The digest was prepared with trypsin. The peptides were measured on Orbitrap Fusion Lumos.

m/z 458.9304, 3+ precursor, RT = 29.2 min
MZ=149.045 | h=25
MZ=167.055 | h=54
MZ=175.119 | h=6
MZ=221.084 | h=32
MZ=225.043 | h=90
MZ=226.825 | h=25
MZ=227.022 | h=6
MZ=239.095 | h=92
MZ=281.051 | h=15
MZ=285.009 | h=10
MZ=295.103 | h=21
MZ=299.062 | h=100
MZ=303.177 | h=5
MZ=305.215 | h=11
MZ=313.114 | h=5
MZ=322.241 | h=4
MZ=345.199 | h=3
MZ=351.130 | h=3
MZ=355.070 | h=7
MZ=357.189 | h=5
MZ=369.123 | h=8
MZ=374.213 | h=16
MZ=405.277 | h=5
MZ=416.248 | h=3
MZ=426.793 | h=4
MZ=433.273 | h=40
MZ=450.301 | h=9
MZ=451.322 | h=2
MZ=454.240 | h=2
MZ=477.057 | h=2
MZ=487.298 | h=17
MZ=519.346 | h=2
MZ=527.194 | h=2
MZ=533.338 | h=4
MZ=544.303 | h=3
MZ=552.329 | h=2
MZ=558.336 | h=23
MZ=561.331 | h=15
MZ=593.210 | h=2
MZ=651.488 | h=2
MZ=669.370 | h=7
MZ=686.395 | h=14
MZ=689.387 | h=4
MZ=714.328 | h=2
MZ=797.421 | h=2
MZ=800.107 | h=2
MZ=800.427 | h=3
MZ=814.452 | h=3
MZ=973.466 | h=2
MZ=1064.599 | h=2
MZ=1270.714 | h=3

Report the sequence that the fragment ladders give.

Precursor at m/z 458.9304 and 3+, hence neutral mass 1373.769 Da.

Reading from the C-terminal end, the y series starts at water plus a proton (19.018):
y1 175.119: +156.101 = R
y2 303.177: +128.058 = Q
y3 374.213: +71.036 = A
y4 487.298: +113.085 = L/I
y5 558.336: +71.038 = A
y6 686.395: +128.059 = Q
y7 814.452: +128.057 = Q
Mass difference, last y ion to MH+: 560.32 = possibly Q + Q, after taking off the terminal +304.21

The b series is read from the N-terminus and starts from a proton (1.007):
b1 433.273: +432.266 = Q with the terminal +304.21
b2 561.331: +128.058 = Q
b3 689.387: +128.056 = Q

Peptide matched to the spectrum: (tmtpro)-QQQQALAQR, computed mass 1373.770 Da. The masses do not tell L from I, so that choice is not read from the ladders.

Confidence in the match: 99%
Ion assignments:
* 175.119 = y1
* 303.177 = y2
* 305.215 = intact tag
* 357.189 = y3-NH3
* 374.213 = y3
* 405.277 = a1
* 433.273 = b1
* 487.298 = y4
* 533.338 = a2
* 544.303 = b2-NH3
* 558.336 = y5
* 561.331 = b2
* 669.370 = y6-NH3
* 686.395 = y6
* 689.387 = b3
* 797.421 = y7-NH3
* 800.427 = b4-NH3
* 814.452 = y7